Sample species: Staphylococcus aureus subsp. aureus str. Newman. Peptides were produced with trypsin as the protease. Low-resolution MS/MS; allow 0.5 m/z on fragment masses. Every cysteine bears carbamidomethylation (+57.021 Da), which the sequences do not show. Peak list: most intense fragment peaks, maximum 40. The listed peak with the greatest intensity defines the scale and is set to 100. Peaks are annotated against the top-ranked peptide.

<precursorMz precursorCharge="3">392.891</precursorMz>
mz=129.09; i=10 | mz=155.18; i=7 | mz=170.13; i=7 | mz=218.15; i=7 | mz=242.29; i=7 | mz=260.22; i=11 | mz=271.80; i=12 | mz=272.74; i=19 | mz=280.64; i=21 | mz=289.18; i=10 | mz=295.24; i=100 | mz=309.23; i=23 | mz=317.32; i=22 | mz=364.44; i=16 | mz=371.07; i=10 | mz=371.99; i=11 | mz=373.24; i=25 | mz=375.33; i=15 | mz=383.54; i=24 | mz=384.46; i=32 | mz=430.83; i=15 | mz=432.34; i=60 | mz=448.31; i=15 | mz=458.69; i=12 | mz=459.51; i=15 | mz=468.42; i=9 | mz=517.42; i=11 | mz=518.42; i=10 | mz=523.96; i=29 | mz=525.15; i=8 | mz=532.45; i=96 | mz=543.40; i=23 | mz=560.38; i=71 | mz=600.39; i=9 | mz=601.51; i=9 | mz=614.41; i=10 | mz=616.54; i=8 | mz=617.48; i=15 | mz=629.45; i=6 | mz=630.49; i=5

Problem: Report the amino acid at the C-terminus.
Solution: The residue is lysine (K).

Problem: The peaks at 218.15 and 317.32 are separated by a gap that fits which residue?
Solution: The gap amounts to 99.17; the matching residue is valine (V) at residue mass 99.07.

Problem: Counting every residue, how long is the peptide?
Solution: 10 residues.

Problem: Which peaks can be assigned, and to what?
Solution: 218.15 -> y2 +AK, 317.32 -> y3 +V, 432.34 -> y4 +D, 560.38 -> y5 +Q, 468.42 -> y8^2 +EFV, 532.45 -> y9^2 +K, 242.29 -> b2 +IK, 617.48 -> b5 +EFV, 309.23 -> b5^2, 373.24 -> b6^2 +Q, 430.83 -> b7^2 +D, 543.40 -> y5-17, 364.44 -> b6-18^2

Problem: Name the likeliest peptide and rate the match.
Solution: IKEFVQDVAK
Probability: 0.99

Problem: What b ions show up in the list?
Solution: b2, b5, b6 and b7.

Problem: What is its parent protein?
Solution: Uncharacterized protein (NWMN_2035, A0A0H3KE56), residues 115 to 124.

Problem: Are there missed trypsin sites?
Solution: The count is 1, after K2.